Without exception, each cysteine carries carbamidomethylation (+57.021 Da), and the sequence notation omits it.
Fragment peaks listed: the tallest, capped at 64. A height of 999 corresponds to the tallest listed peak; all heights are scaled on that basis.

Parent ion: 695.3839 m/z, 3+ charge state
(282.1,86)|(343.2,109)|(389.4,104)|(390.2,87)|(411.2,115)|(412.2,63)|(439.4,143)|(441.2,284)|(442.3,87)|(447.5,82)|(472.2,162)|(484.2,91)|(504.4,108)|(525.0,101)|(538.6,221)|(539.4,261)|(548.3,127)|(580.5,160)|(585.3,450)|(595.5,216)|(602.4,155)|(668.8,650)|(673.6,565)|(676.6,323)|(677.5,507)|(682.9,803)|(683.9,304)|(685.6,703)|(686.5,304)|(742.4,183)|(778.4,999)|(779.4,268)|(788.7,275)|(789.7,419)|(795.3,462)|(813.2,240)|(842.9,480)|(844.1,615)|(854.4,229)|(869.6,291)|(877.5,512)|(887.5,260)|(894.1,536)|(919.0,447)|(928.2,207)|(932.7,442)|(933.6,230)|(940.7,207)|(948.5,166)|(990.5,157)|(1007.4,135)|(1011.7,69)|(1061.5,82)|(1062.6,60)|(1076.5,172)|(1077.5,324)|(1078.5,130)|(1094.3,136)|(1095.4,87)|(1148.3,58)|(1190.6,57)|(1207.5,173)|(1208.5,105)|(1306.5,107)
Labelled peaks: [(282.1, "b2"), (343.2, "y3"), (411.2, "b3"), (439.4, "y8 2+"), (472.2, "y4"), (504.4, "b9 2+"), (539.4, "y10 2+"), (548.3, "b10 2+"), (585.3, "y5"), (778.4, "y7"), (779.4, "y7 M+1"), (795.3, "b7"), (877.5, "y8"), (990.5, "y9"), (1007.4, "b9"), (1076.5, "b10-H2O"), (1077.5, "y10"), (1078.5, "y10 M+1"), (1207.5, "b11"), (1208.5, "b11 M+1"), (1306.5, "b12")]
Best candidate: R[+10.0083]DEPTGEVLSLVGK[+8.0142]LEGTR[+10.0083]
ID confidence: 0.99
Modifications: a heavy SILAC label on R1, a heavy SILAC label on K14 and a heavy SILAC label on R19
Molecular formula: C69[13C]18H150N16[15N]10O31
Error: +1.5 ppm
Share of listed intensity explained: 31%
Bond coverage: 10 of 18
Taxon: Homo sapiens
Observed mass: 2083.130 Da
Order not shown by the fragments: R1-D2, P4-E7, V8-L9, G13-K14, G17-R19

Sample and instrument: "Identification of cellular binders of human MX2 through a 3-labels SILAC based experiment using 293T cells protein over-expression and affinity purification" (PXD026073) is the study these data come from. Source species: Homo sapiens. The sample: strain: 293T; material: cell lysate; extract: streptavidin affinity purification. enzyme=trypsin. Instrument for these spectra: LTQ Orbitrap Velos. Fragment m/z values are accurate only to about 0.5.